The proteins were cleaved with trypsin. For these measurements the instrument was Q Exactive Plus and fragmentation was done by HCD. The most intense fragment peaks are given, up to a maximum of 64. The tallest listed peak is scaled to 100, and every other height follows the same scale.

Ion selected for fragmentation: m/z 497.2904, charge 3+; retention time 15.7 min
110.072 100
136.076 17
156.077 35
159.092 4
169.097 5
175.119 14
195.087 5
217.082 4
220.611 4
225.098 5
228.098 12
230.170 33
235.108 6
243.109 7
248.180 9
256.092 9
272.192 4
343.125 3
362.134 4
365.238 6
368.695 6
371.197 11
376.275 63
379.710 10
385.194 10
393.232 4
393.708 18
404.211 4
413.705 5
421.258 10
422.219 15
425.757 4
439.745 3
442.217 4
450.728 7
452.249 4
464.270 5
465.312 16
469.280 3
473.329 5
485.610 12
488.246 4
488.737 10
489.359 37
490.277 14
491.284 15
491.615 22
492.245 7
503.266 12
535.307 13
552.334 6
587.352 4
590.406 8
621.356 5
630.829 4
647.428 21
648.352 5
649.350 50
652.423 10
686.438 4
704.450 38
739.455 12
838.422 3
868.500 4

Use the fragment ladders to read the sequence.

Taking the precursor at m/z 497.2904 with its charge of 3+, we get a neutral mass of 1488.849 Da.

The y ions, taken from the C-terminus, build up from water plus a proton (19.018):
y1 376.275: +357.257 = K(+229.16)
y2 489.359: +113.084 = L/I
y3 590.406: +101.047 = T
y4 647.428: +57.022 = G
y5 704.450: +57.022 = G
Interval from the last y ion to the full peptide (MH+): 785.41 = an unresolved gap

For the b series, read from the N-terminus and start from a proton (1.007):
b1 393.232: +392.225 = Y with the terminal +229.16
b2 464.270: +71.038 = A
b3 535.307: +71.037 = A
b4 649.350: +114.043 = N

b 649.350 plus y 704.450 differs from the neutral mass plus two protons by 137.06 = H

The matching sequence is (+229.16)-YAANHGGTLK(+229.16), which has a calculated mass of 1488.845 Da. The steps do not tell L from I, so the letters chosen there are not shown by the ladders.

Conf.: very high, 99%
Labelled peaks: [(110.072, "immonium H"), (136.076, "immonium Y"), (195.087, "internal HG"), (230.170, "whole tag"), (365.238, "a1"), (376.275, "y1"), (385.194, "b5-NH3++"), (393.232, "b1"), (393.708, "b5++"), (413.705, "b6-NH3++"), (421.258, "y6++"), (422.219, "b6++"), (442.217, "b7-NH3++"), (450.728, "b7++"), (464.270, "b2"), (489.359, "y2"), (491.284, "precursor-H2O+++"), (491.615, "precursor-NH3+++"), (492.245, "b8-H2O++"), (535.307, "b3"), (590.406, "y3"), (621.356, "a4"), (647.428, "y4"), (649.350, "b4"), (686.438, "y5-H2O"), (704.450, "y5")]